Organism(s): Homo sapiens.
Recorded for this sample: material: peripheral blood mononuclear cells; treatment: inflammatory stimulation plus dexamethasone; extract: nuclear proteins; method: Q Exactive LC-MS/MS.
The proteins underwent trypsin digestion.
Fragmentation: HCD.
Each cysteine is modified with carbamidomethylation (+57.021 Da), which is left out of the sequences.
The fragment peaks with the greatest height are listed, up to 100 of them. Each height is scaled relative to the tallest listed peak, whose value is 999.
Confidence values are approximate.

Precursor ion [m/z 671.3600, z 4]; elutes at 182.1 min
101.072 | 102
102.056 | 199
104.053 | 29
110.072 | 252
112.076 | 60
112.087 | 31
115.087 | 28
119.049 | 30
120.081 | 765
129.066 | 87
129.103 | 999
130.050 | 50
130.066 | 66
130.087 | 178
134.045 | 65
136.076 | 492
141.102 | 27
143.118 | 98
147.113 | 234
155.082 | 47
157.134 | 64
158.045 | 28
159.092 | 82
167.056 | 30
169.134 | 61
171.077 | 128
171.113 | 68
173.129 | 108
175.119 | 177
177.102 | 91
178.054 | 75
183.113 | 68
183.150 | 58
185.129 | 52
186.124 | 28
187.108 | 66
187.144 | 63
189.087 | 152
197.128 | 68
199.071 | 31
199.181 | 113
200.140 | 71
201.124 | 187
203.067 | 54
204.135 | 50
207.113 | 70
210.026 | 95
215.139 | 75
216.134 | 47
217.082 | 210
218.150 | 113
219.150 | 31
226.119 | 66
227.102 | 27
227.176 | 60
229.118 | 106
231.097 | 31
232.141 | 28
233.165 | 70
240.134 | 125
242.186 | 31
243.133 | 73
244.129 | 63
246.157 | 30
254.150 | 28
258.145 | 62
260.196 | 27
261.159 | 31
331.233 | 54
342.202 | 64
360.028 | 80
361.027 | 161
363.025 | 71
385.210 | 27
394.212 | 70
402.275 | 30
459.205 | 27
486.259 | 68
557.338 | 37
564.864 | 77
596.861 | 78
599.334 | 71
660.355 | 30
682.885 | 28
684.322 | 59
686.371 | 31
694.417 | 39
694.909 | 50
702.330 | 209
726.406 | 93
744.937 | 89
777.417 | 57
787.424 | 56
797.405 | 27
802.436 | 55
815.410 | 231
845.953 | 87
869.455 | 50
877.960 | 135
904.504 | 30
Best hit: TDLEKDIISDTSGDFRKLM(+15.99)VALAK [fairly high]
PTMs: oxidation on M19
Chemical formula: C116H196N30O40S
Precursor error: +6.1 ppm
Intensity explained: 48%
Bonds covered: 12 of 23
Stretches of unproven order: T1-D2, L3-E4, K5-D6, S9-T11, G13-D14, F15-V20
Annotation: 129.103 [y(1)-18] | 120.081 [imm. F] | 147.113 [y(1)] | 815.410 [b(7)] | 217.082 [b(2)] | 702.330 [b(6)] | 102.056 [imm. E] | 201.124 [y(2)-17] | 130.087 [y(1)-17] | 189.087 [a(2)] | 877.960 [y(16)^2+] | 218.150 [y(2)] | 726.406 [y(13)^2+] | 845.953 [y(16)-64^2+] | 596.861 [y(10)^2+] | 564.864 [y(10)-64^2+] | 200.140 [y(2)-18] | 486.259 [internal DLEK] | 342.202 [internal DII] | 684.322 [b(6)-18] | 787.424 [a(7)] | 331.233 [y(3)] | 869.455 [y(16)-17^2+] | 112.087 [imm. R-17] | 199.071 [b(2)-18] | 402.275 [y(4)] | 104.053 [imm. M] | 682.885 [y(12)^2+] | 797.405 [b(7)-18] | 459.205 [b(4)]